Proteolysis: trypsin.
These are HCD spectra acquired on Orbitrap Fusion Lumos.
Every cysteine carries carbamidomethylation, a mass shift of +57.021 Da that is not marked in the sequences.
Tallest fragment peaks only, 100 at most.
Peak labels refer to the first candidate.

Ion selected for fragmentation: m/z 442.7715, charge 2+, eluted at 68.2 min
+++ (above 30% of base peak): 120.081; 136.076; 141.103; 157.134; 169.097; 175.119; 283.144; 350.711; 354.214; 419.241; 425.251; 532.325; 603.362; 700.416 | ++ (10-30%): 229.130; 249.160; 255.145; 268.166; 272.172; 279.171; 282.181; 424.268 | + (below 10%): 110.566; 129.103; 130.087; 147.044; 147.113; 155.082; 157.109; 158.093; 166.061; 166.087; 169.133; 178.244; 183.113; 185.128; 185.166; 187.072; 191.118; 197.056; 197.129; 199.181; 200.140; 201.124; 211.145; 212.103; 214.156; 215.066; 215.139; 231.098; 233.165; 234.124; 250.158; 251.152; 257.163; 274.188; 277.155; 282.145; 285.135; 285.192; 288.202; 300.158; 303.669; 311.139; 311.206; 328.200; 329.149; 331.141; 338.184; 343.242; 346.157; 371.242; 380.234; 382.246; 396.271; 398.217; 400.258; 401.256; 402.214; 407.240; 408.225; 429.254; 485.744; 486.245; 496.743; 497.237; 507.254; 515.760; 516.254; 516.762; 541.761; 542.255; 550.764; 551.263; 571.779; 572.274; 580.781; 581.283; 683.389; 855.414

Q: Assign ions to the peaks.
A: y1 at 175.119, y2 at 272.172, y3 at 419.241, y4 at 532.325, y5 at 603.362, y6 at 700.416, y6++ at 350.711, b2 at 185.128, b3 at 282.181, y1-H2O at 157.109, y1-NH3 at 158.093, y2-NH3 at 255.145, y3-NH3 at 402.214, y6-NH3 at 683.389, a2 at 157.134, PA-CO internal at 141.103, PA internal at 169.097, LP internal at 211.145, immonium F at 120.081

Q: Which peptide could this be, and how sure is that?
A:
- ALPALFPR, probability 99%

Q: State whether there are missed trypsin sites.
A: None present.

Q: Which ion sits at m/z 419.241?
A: Ion: y3. m/z: 419.241. Corresponds to the last 3 residues (FPR), charge 1+.